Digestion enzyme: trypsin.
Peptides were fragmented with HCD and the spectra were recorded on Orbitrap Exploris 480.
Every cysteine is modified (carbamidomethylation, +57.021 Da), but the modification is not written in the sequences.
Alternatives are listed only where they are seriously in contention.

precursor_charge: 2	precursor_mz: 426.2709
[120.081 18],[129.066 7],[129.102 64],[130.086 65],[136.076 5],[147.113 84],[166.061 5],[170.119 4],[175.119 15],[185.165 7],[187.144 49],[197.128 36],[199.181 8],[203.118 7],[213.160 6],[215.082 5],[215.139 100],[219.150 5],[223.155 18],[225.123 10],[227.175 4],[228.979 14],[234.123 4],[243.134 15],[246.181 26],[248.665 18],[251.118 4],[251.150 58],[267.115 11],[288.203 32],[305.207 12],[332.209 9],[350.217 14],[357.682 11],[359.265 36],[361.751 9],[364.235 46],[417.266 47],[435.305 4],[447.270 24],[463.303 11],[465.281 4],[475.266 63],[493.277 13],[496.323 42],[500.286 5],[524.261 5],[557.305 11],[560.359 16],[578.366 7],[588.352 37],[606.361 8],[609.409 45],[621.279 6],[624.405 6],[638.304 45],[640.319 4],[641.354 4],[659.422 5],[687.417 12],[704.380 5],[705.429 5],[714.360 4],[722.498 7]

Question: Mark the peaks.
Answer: y1-H2O (129.102) | y1-NH3 (130.086) | y1 (147.113) | internal LV-CO (185.165) | internal LL-CO (199.181) | internal LV (213.160) | a2 (215.139) | internal LH-CO (223.155) | b2-H2O (225.123) | internal LL (227.175) | b2 (243.134) | y2 (246.181) | y4 2+ (248.665) | internal LH (251.150) | y5 2+ (305.207) | internal HLV (350.217) | y3 (359.265) | y6 2+ (361.751) | internal LLH (364.235) | prec-H2O 2+ (417.266) | internal LHLV (463.303) | a4 (465.281) | b4-H2O (475.266) | b4 (493.277) | y4 (496.323) | a5 (578.366) | b5-H2O (588.352) | b5 (606.361) | y5 (609.409) | b6-H2O (687.417) | b6 (705.429) | y6 (722.498)

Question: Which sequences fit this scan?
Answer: ELLHLVK (secure, 99%)